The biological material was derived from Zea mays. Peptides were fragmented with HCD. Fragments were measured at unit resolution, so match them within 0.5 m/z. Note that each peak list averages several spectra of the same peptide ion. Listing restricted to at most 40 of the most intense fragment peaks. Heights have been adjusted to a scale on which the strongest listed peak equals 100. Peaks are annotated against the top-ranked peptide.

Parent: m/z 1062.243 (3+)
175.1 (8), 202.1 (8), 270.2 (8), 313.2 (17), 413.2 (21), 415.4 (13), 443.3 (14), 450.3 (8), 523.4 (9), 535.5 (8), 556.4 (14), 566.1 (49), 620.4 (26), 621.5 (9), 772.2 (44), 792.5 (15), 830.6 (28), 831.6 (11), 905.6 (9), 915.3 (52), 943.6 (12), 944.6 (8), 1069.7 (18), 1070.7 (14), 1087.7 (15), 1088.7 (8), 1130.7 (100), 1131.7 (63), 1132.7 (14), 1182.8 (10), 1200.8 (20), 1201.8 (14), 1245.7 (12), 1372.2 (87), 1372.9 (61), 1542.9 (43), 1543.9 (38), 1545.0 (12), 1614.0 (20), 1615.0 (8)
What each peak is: {"175.1": "y1", "556.4": "y4", "792.5": "y6", "905.6": "y7", "1130.7": "y9", "566.1": "y9(2+)", "1245.7": "y10", "1542.9": "y13", "772.2": "y13(2+)", "1372.2": "y26(2+)", "915.3": "y26(3+)", "202.1": "b2", "443.3": "b5", "313.2": "b4-NH3", "523.4": "b6-NH3", "620.4": "b7-NH3", "415.4": "a5", "621.5": "b7-NH3 13C", "1131.7": "y9 13C", "1543.9": "y13 13C"}
Match: SNAGLPPGPTGLPLLGSLPSLDPQLHVYFAR - probable, 90%
Modified residues: none | Elemental formula: C147H230N38O41 | Explained intensity: 66% | Bonds covered: 9 of 30 | Residues whose order the peaks leave open: S1-N2, A3-L5, P6-L18, P19-L21, P23-Q24, H26-V27, Y28-A30